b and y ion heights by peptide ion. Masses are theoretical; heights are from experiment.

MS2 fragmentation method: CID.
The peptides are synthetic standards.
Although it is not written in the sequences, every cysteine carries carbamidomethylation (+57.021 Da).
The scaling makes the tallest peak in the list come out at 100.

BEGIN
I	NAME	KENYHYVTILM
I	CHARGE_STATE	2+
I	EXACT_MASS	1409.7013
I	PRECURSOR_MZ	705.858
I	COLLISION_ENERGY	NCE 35
ProductMz|Abundance|assignment
258.145|1|b(2)
263.142|6|y(2)
372.188|1|b(3)
376.226|1|y(3)
418.190|1|b(6)²⁺
467.725|2|b(7)²⁺
477.274|2|y(4)
518.248|11|b(8)²⁺
520.268|1|y(8)²⁺
535.251|2|b(4)
574.790|46|b(9)²⁺
576.343|3|y(5)
577.289|1|y(9)²⁺
631.332|100|b(10)²⁺
672.310|6|b(5)
739.406|1|y(6)
835.373|4|b(6)
876.465|2|y(7)
934.442|12|b(7)
1035.489|5|b(8)
1039.528|1|y(8)
1148.573|18|b(9)
1153.571|1|y(9)
1261.658|2|b(10)
1282.614|1|y(10)
END

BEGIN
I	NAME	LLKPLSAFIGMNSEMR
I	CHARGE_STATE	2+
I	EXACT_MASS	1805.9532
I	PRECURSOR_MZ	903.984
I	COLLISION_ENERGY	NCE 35
ProductMz|Abundance|assignment
306.159|3|y(2)
355.270|2|b(3)
435.202|1|y(3)
452.323|1|b(4)
469.215|1|y(8)²⁺
492.318|1|b(9)²⁺
522.234|2|y(4)
542.749|1|y(9)²⁺
565.407|3|b(5)
586.349|1|b(11)²⁺
621.784|1|y(11)²⁺
636.277|5|y(5)
643.370|1|b(12)²⁺
652.439|5|b(6)
678.326|1|y(12)²⁺
686.886|1|b(13)²⁺
723.476|6|b(7)
726.852|13|y(13)²⁺
751.408|1|b(14)²⁺
767.317|6|y(6)
790.900|34|y(14)²⁺
816.928|1|b(15)²⁺
824.339|27|y(7)
847.442|3|y(15)²⁺
870.545|7|b(8)
937.423|14|y(8)
983.629|12|b(9)
1040.650|4|b(10)
1084.491|17|y(9)
1155.529|13|y(10)
1171.691|3|b(11)
1242.561|14|y(11)
1285.734|1|b(12)
1355.645|3|y(12)
1372.766|1|b(13)
1452.697|100|y(13)
1501.808|4|b(14)
1580.792|1|y(14)
1632.849|2|b(15)
END

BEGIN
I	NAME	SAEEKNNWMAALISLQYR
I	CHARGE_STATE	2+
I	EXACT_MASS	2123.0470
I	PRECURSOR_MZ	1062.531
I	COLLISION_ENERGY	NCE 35
ProductMz|Abundance|assignment
338.182|3|y(2)
417.162|7|b(4)
466.241|14|y(3)
545.257|5|b(5)
579.325|13|y(4)
581.253|1|b(10)²⁺
583.324|1|y(10)²⁺
659.299|10|b(6)
666.357|100|y(5)
673.314|1|b(12)²⁺
676.363|2|y(11)²⁺
733.385|1|y(12)²⁺
773.342|9|b(7)
773.372|9|b(14)²⁺
779.441|52|y(6)
790.406|1|y(13)²⁺
854.454|28|y(14)²⁺
892.525|55|y(7)
918.975|15|y(15)²⁺
959.422|16|b(8)
963.562|53|y(8)
975.475|6|b(17)²⁺
983.496|15|y(16)²⁺
1019.015|2|y(17)²⁺
1034.599|63|y(9)
1090.462|10|b(9)
1161.499|12|b(10)
1165.640|62|y(10)
1232.536|14|b(11)
1345.620|17|b(12)
1351.719|29|y(11)
1458.705|35|b(13)
1465.762|26|y(12)
1545.737|5|b(14)
1579.805|39|y(13)
1658.821|6|b(15)
1707.900|2|y(14)
1786.879|3|b(16)
1836.943|1|y(15)
1949.943|2|b(17)
1965.985|1|y(16)
END

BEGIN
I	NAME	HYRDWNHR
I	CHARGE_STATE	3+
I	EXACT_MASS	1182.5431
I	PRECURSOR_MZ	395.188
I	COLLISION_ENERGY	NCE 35
ProductMz|Abundance|assignment
151.068|1|b(2)²⁺
156.593|1|y(2)²⁺
175.119|50|y(1)
229.119|8|b(3)²⁺
286.632|44|b(4)²⁺
301.130|7|b(2)
306.654|6|y(4)²⁺
312.178|12|y(2)
364.167|9|y(5)²⁺
379.672|16|b(5)²⁺
426.221|7|y(3)
436.694|11|b(6)²⁺
442.218|23|y(6)²⁺
457.231|9|b(3)
505.223|34|b(7)²⁺
523.749|100|y(7)²⁺
572.258|7|b(4)
612.300|15|y(4)
727.327|1|y(5)
758.337|1|b(5)
872.380|10|b(6)
END

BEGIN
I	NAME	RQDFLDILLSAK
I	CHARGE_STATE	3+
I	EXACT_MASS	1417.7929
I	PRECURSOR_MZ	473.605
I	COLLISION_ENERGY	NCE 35
ProductMz|Abundance|assignment
147.113|3|y(1)
153.095|1|y(3)²⁺
200.601|1|b(3)²⁺
209.637|1|y(4)²⁺
218.150|7|y(2)
266.179|5|y(5)²⁺
274.135|4|b(4)²⁺
285.167|2|b(2)
305.182|45|y(3)
322.721|24|y(6)²⁺
330.677|30|b(5)²⁺
380.234|35|y(7)²⁺
388.190|27|b(6)²⁺
400.194|10|b(3)
418.266|94|y(4)
436.776|13|y(8)²⁺
444.732|61|b(7)²⁺
501.274|90|b(8)²⁺
510.310|1|y(9)²⁺
531.350|100|y(5)
547.262|62|b(4)
557.816|33|b(9)²⁺
567.824|1|y(10)²⁺
601.332|21|b(10)²⁺
631.853|2|y(11)²⁺
636.851|1|b(11)²⁺
644.434|27|y(6)
660.346|27|b(5)
759.461|62|y(7)
775.373|40|b(6)
872.545|4|y(8)
888.457|20|b(7)
1001.541|5|b(8)
END

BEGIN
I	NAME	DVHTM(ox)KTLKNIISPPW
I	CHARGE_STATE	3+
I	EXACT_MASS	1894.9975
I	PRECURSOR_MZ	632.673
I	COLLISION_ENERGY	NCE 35
ProductMz|Abundance|assignment
205.097|2|y(1)
215.103|1|b(2)
227.108|1|b(4)²⁺
300.626|1|b(5)²⁺
302.150|16|y(2)
352.162|2|b(3)
364.673|1|b(6)²⁺
399.203|40|y(3)
415.197|4|b(7)²⁺
453.209|1|b(4)
471.739|1|b(8)²⁺
486.235|13|y(4)
535.787|3|b(9)²⁺
584.840|17|y(10)²⁺
599.319|2|y(5)
600.245|2|b(5)
648.887|1|y(11)²⁺
649.350|4|b(11)²⁺
705.892|19|b(12)²⁺
712.403|1|y(6)
722.405|2|y(12)²⁺
728.340|2|b(6)
749.408|100|b(13)²⁺
772.929|4|y(13)²⁺
797.935|26|b(14)²⁺
826.446|4|y(7)
829.387|1|b(7)
841.458|3|y(14)²⁺
846.461|5|b(15)²⁺
890.993|1|y(15)²⁺
942.471|1|b(8)
954.541|1|y(8)
1067.625|1|y(9)
1070.566|2|b(9)
1168.672|1|y(10)
1184.609|1|b(10)
1296.767|1|y(11)
1297.693|1|b(11)
1410.777|1|b(12)
1443.803|1|y(12)
1497.809|1|b(13)
END

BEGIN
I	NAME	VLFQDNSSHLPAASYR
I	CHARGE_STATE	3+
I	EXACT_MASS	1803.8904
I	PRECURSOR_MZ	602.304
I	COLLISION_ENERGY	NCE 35
ProductMz|Abundance|assignment
175.119|1|y(1)
213.111|36|y(3)²⁺
213.160|36|b(2)
248.629|1|y(4)²⁺
284.148|1|y(5)²⁺
332.674|27|y(6)²⁺
338.182|2|y(2)
360.228|10|b(3)
389.216|5|y(7)²⁺
425.214|5|y(3)
457.746|8|y(8)²⁺
488.287|7|b(4)
496.251|9|y(4)
501.262|6|y(9)²⁺
514.743|17|b(9)²⁺
544.778|6|y(10)²⁺
567.289|10|y(5)
571.285|30|b(10)²⁺
603.314|1|b(5)
619.812|2|b(11)²⁺
655.330|3|b(12)²⁺
659.313|52|y(12)²⁺
664.341|100|y(6)
690.849|2|b(13)²⁺
717.357|2|b(6)
723.342|70|y(13)²⁺
734.365|1|b(14)²⁺
777.425|9|y(7)
804.389|1|b(7)
891.421|1|b(8)
914.484|2|y(8)
1001.516|1|y(9)
1028.480|5|b(9)
1088.548|1|y(10)
1141.564|7|b(10)
1202.591|1|y(11)
1317.618|1|y(12)
END

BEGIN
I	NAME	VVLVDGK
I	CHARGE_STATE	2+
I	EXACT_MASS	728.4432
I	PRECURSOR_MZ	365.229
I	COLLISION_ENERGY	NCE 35
ProductMz|Abundance|assignment
147.113|1|y(1)
199.144|39|b(2)
204.134|5|y(2)
266.160|1|y(5)²⁺
312.228|4|b(3)
315.695|1|y(6)²⁺
319.161|1|y(3)
411.297|1|b(4)
418.230|8|y(4)
526.324|4|b(5)
531.314|100|y(5)
583.345|1|b(6)
630.382|3|y(6)
END

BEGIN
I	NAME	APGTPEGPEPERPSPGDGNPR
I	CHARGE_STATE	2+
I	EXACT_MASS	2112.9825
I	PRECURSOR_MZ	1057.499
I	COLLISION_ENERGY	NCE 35
ProductMz|Abundance|assignment
327.166|1|b(4)
386.215|1|y(3)
424.219|1|b(5)
443.236|46|y(4)
526.765|1|y(10)²⁺
553.262|1|b(6)
558.263|1|y(5)
591.286|1|y(11)²⁺
610.283|2|b(7)
615.284|1|y(6)
639.813|5|y(12)²⁺
701.833|1|b(14)²⁺
712.337|2|y(7)
750.360|1|b(15)²⁺
752.861|1|y(14)²⁺
778.871|1|b(16)²⁺
781.371|36|y(15)²⁺
799.369|1|y(8)
836.378|7|b(9)
836.384|7|b(17)²⁺
894.419|6|y(17)²⁺
896.422|9|y(9)
921.916|1|b(19)²⁺
933.431|1|b(10)
944.943|6|y(18)²⁺
970.443|1|b(20)²⁺
973.454|100|y(19)²⁺
1021.980|2|y(20)²⁺
1062.474|1|b(11)
1181.566|1|y(11)
1218.575|5|b(12)
1278.619|7|y(12)
1315.628|1|b(13)
1402.660|1|b(14)
1407.661|1|y(13)
1499.713|1|b(15)
1504.714|3|y(14)
1556.734|1|b(16)
1561.735|2|y(15)
1671.761|48|b(17)
1690.778|1|y(16)
1728.782|1|b(18)
1787.831|1|y(17)
1842.825|1|b(19)
1939.878|1|b(20)
1945.900|1|y(19)
END